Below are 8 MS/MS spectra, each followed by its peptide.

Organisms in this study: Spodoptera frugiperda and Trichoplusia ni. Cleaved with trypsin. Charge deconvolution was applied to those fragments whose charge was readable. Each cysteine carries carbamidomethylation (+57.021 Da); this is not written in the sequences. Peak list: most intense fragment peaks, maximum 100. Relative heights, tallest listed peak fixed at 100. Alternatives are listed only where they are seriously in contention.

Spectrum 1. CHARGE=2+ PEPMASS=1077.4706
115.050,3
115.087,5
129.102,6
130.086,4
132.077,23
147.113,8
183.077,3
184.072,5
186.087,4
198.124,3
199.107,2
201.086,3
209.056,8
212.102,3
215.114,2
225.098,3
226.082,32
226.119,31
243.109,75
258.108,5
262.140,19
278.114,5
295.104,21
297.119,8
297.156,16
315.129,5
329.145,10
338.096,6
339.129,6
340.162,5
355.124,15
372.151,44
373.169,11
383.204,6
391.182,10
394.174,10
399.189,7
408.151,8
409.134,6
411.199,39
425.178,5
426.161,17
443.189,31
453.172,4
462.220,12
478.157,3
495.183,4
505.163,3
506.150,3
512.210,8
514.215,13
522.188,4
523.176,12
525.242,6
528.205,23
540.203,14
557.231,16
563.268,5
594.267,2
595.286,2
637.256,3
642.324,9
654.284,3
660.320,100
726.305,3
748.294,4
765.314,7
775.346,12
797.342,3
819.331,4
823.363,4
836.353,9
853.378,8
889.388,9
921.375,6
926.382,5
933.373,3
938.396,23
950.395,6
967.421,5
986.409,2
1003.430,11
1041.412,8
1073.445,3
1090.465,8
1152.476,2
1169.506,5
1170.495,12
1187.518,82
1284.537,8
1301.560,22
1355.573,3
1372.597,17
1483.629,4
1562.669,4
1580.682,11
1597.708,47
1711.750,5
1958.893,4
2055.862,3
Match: NQEANPQANPSNNDPTAEDK (confidence 99%)
Chemical formula: C85H132N28O38; Precursor error: +0.4 ppm
Identified fragments: 129.102 y1-18; 130.086 y1-17; 147.113 y1; 183.077 internal-EA-18; 186.087 internal-AN; 198.124 internal-PQ-28; 199.107 internal-PT; 201.086 internal-EA; 212.102 internal-NP; 215.114 a2; 225.098 b2-18; 226.082 b2-17; 226.119 internal-PQ; 243.109 b2; 258.108 internal-QE; 262.140 y2; 297.119 internal-EAN-18; 297.156 internal-PQA; 315.129 internal-EAN; 329.145 internal-QEA; 340.162 internal-NPQ; 355.124 b3-17; 372.151 b3; 373.169 y3-18; 391.182 y3; 399.189 internal-PTAE; 411.199 internal-ANPQ; 425.178 b4-18; 426.161 b4-17; 443.189 b4; 462.220 y4; 514.215 internal-PTAED; 528.205 internal-PSNND; 540.203 b5-17; 557.231 b5; 563.268 y5; 594.267 y11^2; 595.286 internal-PQANPS; 637.256 b6-17; 654.284 b6; 660.320 y6; 765.314 b7-17; 775.346 y7; 836.353 b8-17; 853.378 b8; 889.388 y8; 950.395 b9-17; 967.421 b9; 986.409 y9-17; 1003.430 y9; 1073.445 y10-17; 1090.465 y10; 1169.506 y11-18; 1170.495 y11-17; 1187.518 y11; 1284.537 y12-17; 1301.560 y12; 1355.573 y13-17; 1372.597 y13; 1483.629 y14-17; 1580.682 y15-17; 1597.708 y15; 1711.750 y16

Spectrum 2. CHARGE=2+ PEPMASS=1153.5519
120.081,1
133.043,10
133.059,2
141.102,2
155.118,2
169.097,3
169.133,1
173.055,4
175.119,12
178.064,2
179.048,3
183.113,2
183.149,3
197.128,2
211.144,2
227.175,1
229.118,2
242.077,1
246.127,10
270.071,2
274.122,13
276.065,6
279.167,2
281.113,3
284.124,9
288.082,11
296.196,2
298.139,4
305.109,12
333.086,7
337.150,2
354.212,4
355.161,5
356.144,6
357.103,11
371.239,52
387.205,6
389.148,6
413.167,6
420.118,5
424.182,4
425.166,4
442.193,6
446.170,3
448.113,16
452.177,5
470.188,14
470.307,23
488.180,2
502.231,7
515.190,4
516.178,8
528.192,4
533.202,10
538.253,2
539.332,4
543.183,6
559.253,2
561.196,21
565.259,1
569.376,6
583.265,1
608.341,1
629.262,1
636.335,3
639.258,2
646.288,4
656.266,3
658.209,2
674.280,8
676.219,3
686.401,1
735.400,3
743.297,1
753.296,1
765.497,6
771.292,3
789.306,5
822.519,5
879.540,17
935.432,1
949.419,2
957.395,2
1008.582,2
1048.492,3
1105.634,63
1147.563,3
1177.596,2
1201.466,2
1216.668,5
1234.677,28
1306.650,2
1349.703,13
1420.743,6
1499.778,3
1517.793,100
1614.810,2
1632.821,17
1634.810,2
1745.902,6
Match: DGDCLLDPADEPEGGPVVVPVR (confidence 99%)
Chemical formula: C98H156N26O36S; Precursor error: -0.2 ppm
Identified fragments: 133.043 imm C(cam); 141.102 internal-PA-28; 169.097 internal-PA; 169.133 internal-PV-28; 173.055 b2; 175.119 y1; 197.128 internal-PV; 227.175 internal-LL; 229.118 internal-LD; 246.127 internal-CL-28; 270.071 b3-18; 274.122 internal-CL; 276.065 internal-DC; 284.124 internal-DPA; 288.082 b3; 296.196 internal-PVV; 333.086 internal-GDC; 354.212 y3-17; 356.144 internal-EPE; 371.239 y3; 387.205 internal-CLL; 389.148 internal-DCL; 413.167 internal-PADE; 420.118 a4; 446.170 internal-GDCL; 448.113 b4; 470.307 y4; 502.231 internal-DCLL; 533.202 a5; 543.183 b5-18; 561.196 b5; 569.376 y5; 639.258 internal-PADEPE; 646.288 a6; 656.266 b6-18; 674.280 b6; 765.497 y7; 771.292 b7-18; 789.306 b7; 822.519 y8; 879.540 y9; 957.395 b9; 1008.582 y10; 1105.634 y11; 1201.466 b11; 1216.668 y12-18; 1234.677 y12; 1349.703 y13; 1420.743 y14; 1499.778 y15-18; 1517.793 y15; 1614.810 y16-18; 1632.821 y16; 1745.902 y17

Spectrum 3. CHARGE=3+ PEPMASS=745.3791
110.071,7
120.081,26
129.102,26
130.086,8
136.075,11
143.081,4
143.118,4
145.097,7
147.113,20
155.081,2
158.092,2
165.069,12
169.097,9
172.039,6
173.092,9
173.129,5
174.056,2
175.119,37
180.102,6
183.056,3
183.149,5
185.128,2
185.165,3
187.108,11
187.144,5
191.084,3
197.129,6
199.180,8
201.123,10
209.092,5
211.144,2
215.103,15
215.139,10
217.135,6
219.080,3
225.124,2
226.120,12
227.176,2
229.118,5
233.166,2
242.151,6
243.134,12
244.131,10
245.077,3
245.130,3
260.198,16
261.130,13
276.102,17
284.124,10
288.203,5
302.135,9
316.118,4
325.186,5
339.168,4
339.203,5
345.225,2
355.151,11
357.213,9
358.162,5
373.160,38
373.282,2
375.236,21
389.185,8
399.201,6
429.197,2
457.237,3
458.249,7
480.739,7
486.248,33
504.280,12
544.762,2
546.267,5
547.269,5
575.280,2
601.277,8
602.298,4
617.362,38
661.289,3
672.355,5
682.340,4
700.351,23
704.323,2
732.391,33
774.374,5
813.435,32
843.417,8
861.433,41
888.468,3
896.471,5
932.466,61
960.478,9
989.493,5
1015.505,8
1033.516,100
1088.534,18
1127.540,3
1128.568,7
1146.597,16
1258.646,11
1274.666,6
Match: DKLEDVIM[+15.9949]QLTAEDLESIR (confidence 99%)
Chemical formula: C94H160N24O36S; Precursor error: +0.3 ppm
Identified fragments: 145.097 internal-TA-28; 155.081 internal-TA-18; 158.092 y1-17; 173.092 internal-TA; 173.129 internal-SI-28; 175.119 y1; 187.108 internal-DV-28; 187.144 internal-LT-28; 197.129 internal-LT-18; 201.123 internal-SI; 215.103 internal-DV; 215.139 internal-LT; 225.124 internal-LE-18; 226.120 b2-18; 229.118 internal-DL; 242.151 internal-QL; 243.134 internal-LE; 244.131 b2; 245.077 internal-ED; 276.102 internal-M[+15.9949]Q; 284.124 internal-TAE-18; 288.203 y2; 302.135 internal-TAE; 339.203 b3-18; 357.213 b3; 358.162 internal-LED; 375.236 y3; 389.185 internal-IM[+15.9949]Q; 429.197 internal-AEDL; 480.739 b8^2; 486.248 b4; 504.280 y4; 544.762 b9^2; 601.277 b5; 617.362 y5; 672.355 a6; 682.340 b6-18; 700.351 b6; 732.391 y6; 813.435 b7; 843.417 y7-18; 861.433 y7; 896.471 b8-64; 932.466 y8; 960.478 b8; 1015.505 y9-18; 1033.516 y9; 1088.534 b9; 1146.597 y10; 1274.666 y11

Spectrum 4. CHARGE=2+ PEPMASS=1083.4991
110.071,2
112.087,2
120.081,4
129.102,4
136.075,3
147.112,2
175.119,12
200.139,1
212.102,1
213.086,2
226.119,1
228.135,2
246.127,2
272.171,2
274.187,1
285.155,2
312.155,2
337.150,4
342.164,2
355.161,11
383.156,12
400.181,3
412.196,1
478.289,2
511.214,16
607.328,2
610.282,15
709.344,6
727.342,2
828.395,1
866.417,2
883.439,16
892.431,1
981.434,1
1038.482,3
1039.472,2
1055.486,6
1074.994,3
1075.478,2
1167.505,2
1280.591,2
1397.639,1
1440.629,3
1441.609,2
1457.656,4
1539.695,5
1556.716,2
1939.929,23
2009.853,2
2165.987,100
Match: [-17.0265]-QDGVQVVCLEGDFEEFRR (confidence 99%)
Chemical formula: C93H140N26O32S; Precursor error: -0.5 ppm
Identified fragments: 112.087 imm R-17; 120.081 imm F; 175.119 y1; 200.139 internal-VQ-28; 228.135 internal-VQ; 285.155 internal-GVQ; 355.161 a4; 383.156 b4; 400.181 internal-DGVQ; 478.289 y3; 511.214 b5; 607.328 y4; 610.282 b6; 709.344 b7; 828.395 y13^2; 866.417 y6-17; 883.439 y6; 892.431 y14^2; 981.434 y7-17; 1055.486 y8; 1074.994 precursor-17^2; 1167.505 y9-17; 1280.591 y10-17; 1440.629 y11-17; 1457.656 y11; 1539.695 y12-17; 1556.716 y12; 1939.929 y16; 2165.987 precursor

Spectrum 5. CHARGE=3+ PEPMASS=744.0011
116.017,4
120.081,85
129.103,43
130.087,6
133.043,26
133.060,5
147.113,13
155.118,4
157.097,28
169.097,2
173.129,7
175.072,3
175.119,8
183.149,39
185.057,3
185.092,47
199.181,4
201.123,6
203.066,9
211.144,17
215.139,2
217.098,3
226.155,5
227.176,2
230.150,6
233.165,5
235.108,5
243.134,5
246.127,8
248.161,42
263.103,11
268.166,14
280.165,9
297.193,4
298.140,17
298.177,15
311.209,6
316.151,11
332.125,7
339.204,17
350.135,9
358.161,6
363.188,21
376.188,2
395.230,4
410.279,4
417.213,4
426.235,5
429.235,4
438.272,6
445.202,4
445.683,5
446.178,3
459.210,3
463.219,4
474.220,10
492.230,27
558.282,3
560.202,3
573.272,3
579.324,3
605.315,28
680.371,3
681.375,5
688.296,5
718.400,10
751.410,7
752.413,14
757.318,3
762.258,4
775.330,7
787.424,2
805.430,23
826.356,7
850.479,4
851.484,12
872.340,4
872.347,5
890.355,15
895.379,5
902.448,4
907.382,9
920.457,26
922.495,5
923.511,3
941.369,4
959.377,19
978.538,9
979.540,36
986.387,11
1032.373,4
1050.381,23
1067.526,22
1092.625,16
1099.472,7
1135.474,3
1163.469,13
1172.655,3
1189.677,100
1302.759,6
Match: KPAEM[+15.9949]DSDCLFDSLIEDTK (confidence 99%)
Chemical formula: C93H148N22O37S2; Precursor error: -0.1 ppm
Identified fragments: 120.081 imm F; 129.103 y1-18; 130.087 y1-17; 133.043 imm C(cam); 147.113 y1; 226.155 b2; 230.150 y2-18; 248.161 y2; 280.165 b3-17; 297.193 b3; 298.140 internal-PAE; 316.151 internal-DSL; 332.125 internal-FDS-18; 350.135 internal-FDS; 358.161 internal-IED; 363.188 y3; 376.188 internal-LFD; 426.235 b4; 429.235 internal-DSLI; 445.683 b8^2; 459.210 internal-IEDT; 463.219 internal-LFDS; 474.220 y4-18; 492.230 y4; 560.202 internal-PAEM[+15.9949]D; 573.272 b5; 605.315 y5; 688.296 b6; 718.400 y6; 757.318 b7-18; 775.330 b7; 787.424 y7-18; 805.430 y7; 826.356 b8-64; 872.347 b8-18; 890.355 b8; 902.448 y8-18; 920.457 y8; 986.387 b9-64; 1032.373 b9-18; 1050.381 b9; 1067.526 y9; 1099.472 b10-64; 1135.474 a10; 1163.469 b10

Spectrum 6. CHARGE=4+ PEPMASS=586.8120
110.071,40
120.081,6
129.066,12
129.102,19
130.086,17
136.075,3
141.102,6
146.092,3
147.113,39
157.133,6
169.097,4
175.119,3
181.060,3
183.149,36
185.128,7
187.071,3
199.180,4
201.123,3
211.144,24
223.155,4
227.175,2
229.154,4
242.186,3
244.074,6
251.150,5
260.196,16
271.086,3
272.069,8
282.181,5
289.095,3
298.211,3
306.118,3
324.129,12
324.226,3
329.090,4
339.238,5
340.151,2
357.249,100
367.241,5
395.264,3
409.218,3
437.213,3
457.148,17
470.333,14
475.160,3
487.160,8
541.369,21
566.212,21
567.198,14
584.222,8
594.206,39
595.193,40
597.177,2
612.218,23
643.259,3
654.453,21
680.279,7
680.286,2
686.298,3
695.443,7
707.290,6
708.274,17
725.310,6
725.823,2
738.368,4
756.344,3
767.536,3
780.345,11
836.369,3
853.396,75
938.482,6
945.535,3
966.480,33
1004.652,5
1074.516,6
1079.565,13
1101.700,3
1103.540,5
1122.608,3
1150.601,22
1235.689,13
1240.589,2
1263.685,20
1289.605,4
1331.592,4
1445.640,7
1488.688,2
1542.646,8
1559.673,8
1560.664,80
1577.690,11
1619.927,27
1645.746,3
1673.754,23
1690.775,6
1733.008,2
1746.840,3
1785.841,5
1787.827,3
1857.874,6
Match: QCGEHLPLRPCNDIIALPLK (confidence 99%)
Chemical formula: C102H170N30O29S2; Precursor error: -0.1 ppm
Identified fragments: 110.071 imm H; 129.102 y1-18; 130.086 y1-17; 147.113 y1; 157.133 internal-IA-28; 183.149 internal-LP-28; 185.128 internal-IA; 187.071 internal-GE; 199.180 internal-II-28; 211.144 internal-LP; 223.155 internal-HL-28; 227.175 internal-II; 242.186 y2-18; 251.150 internal-HL; 260.196 y2; 271.086 b2-18; 272.069 b2-17; 282.181 internal-ALP; 289.095 b2; 298.211 internal-IIA; 306.118 internal-GEH-18; 324.129 internal-GEH; 324.226 internal-LPL; 329.090 b3-17; 339.238 y3-18; 357.249 y3; 395.264 internal-IALP; 437.213 internal-GEHL; 457.148 b4-18; 470.333 y4; 475.160 b4; 487.160 internal-PCND; 541.369 y5; 584.222 a5; 594.206 b5-18; 595.193 b5-17; 612.218 b5; 654.453 y6; 707.290 b6-18; 708.274 b6-17; 738.368 internal-PLRPCN; 767.536 y7; 780.345 b13-18^2; 1074.516 b9-17; 1235.689 y11-18; 1331.592 b11-17; 1445.640 b12-17; 1559.673 b13-18; 1560.664 b13-17; 1577.690 b13; 1619.927 y14; 1673.754 b14-17; 1690.775 b14; 1733.008 y15; 1785.841 b15-18; 1857.874 b16-17

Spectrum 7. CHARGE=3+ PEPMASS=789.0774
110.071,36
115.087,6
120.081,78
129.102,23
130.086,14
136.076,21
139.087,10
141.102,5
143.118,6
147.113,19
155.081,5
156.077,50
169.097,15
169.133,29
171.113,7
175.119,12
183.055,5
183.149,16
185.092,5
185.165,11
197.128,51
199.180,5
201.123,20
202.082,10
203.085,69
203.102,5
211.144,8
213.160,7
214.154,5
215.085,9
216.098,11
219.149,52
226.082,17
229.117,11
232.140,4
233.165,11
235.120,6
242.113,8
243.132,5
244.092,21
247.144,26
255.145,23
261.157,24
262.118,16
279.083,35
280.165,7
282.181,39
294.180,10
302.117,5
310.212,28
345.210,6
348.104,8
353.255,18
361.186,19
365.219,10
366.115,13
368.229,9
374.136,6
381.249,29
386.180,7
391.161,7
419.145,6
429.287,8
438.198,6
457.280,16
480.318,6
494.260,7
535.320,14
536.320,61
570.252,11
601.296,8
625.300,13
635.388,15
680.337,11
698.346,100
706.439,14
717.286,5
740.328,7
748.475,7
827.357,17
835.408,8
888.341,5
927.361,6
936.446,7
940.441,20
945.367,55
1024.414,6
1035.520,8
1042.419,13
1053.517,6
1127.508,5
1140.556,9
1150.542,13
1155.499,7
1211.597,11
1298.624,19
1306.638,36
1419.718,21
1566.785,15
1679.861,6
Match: VFNEPVIFLGVDVTHPPAGDNK (confidence 99%)
Chemical formula: C109H165N27O32; Precursor error: -0.4 ppm
Identified fragments: 110.071 imm H; 120.081 imm F; 129.102 y1-18; 130.086 y1-17; 147.113 y1; 219.149 a2; 244.092 internal-AGD; 247.144 b2; 261.157 y2; 310.212 internal-PVI; 361.186 b3; 391.161 internal-FNE; 438.198 internal-PPAGD; 457.280 internal-PVIF; 570.252 b5-17; 601.296 y6; 680.337 y7-18; 698.346 y7; 835.408 y8; 936.446 y9; 1035.520 y10; 1150.542 y11; 1306.638 y13; 1419.718 y14; 1566.785 y15; 1679.861 y16

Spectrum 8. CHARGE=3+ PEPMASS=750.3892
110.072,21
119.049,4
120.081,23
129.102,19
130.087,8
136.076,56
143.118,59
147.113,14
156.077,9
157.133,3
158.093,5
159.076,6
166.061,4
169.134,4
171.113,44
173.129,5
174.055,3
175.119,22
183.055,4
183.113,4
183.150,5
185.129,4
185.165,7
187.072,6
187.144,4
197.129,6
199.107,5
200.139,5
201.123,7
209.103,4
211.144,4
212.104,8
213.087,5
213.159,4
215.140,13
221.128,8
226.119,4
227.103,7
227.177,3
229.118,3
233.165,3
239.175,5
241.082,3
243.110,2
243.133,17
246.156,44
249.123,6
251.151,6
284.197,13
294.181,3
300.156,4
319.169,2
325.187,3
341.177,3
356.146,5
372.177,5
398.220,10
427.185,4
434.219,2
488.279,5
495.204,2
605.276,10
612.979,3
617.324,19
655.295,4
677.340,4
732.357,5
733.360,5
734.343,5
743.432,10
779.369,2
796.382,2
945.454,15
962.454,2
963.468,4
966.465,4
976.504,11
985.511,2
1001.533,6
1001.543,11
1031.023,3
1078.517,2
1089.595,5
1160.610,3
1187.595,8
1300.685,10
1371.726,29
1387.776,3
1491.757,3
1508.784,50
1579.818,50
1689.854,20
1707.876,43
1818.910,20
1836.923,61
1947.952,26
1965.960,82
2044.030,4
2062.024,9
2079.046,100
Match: AVLEEQAHALADRLDELEAR (confidence 99%)
Chemical formula: C95H157N29O34; Precursor error: +0.4 ppm
Identified fragments: 110.072 imm H; 143.118 a2; 157.133 internal-AL-28; 158.093 y1-17; 159.076 internal-AD-28; 171.113 b2; 175.119 y1; 185.129 internal-AL; 185.165 internal-VL-28; 187.072 internal-AD; 201.123 internal-LD-28; 209.103 internal-AH; 213.159 internal-VL; 215.140 internal-LE-28; 229.118 internal-LD; 243.133 internal-LE; 246.156 y2; 284.197 b3; 300.156 internal-LAD; 372.177 internal-LEE; 488.279 y4; 617.324 y5; 732.357 y6; 1001.533 y8; 1031.023 y18-18^2; 1187.595 y10; 1300.685 y11; 1371.726 y12; 1491.757 y13-17; 1508.784 y13; 1579.818 y14; 1689.854 y15-18; 1707.876 y15; 1818.910 y16-18; 1836.923 y16; 1947.952 y17-18; 1965.960 y17; 2062.024 y18-17; 2079.046 y18